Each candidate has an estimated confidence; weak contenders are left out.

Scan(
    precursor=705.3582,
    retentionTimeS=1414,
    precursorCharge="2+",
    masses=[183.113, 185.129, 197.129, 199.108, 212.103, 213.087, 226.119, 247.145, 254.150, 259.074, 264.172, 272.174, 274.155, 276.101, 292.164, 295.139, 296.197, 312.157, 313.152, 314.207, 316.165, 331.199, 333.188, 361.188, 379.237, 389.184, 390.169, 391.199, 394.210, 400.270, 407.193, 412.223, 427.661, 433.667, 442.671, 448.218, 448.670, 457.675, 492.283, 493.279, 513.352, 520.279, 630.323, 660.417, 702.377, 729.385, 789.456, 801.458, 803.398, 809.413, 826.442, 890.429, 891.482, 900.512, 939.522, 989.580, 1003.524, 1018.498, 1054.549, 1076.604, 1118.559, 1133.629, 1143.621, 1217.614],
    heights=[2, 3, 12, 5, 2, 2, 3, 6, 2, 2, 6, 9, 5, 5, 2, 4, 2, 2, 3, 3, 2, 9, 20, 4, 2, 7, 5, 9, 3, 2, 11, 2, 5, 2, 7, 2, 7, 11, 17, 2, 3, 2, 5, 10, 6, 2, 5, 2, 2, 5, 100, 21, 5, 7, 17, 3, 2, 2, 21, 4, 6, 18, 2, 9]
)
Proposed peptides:
#1 KYDIPVVM(ox)DSAR, very likely, 90%
PTMs: oxidation on M8; Elemental formula: C61H100N16O20S; Error: -0.1 ppm; Bonds covered: 5 of 11; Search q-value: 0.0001; Measured neutral mass: 1408.702 Da
Peak labels:
m/z 333.188: y3
m/z 448.218: y4
m/z 890.429: y8
m/z 1003.524: y9
m/z 1118.559: y10
m/z 292.164: b2
m/z 407.193: b3
m/z 520.279: b4
m/z 316.165: y3-NH3
m/z 630.323: y6-CH4SO
m/z 729.385: y7-CH4SO
m/z 826.442: y8-CH4SO
m/z 939.522: y9-CH4SO
m/z 1054.549: y10-CH4SO
m/z 1217.614: y11-CH4SO
m/z 274.155: b2-H2O
m/z 389.184: b3-H2O
m/z 390.169: b3-NH3
m/z 264.172: a2
m/z 492.283: a4
Probably mixed in: VPAGSVVVSGNLPSK (2+), giving b2 197.129, y3 331.199, b5 412.223, y7 702.377, y9 900.512

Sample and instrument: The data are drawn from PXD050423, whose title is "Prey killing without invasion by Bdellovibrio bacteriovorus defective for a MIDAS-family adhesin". Conditions of this sample: organism: Escherichia coli prey with Bdellovibrio bacteriovorus predator; strain: B. bacteriovorus HD100 Δbd0875 on E. coli S17-1; material: empty bdelloplasts enriched by Percoll gradient; genotype: predator deletion of bd0875 (MIDAS adhesin). Enzyme: trypsin. Spectra from Q Exactive, fragmentation method HCD.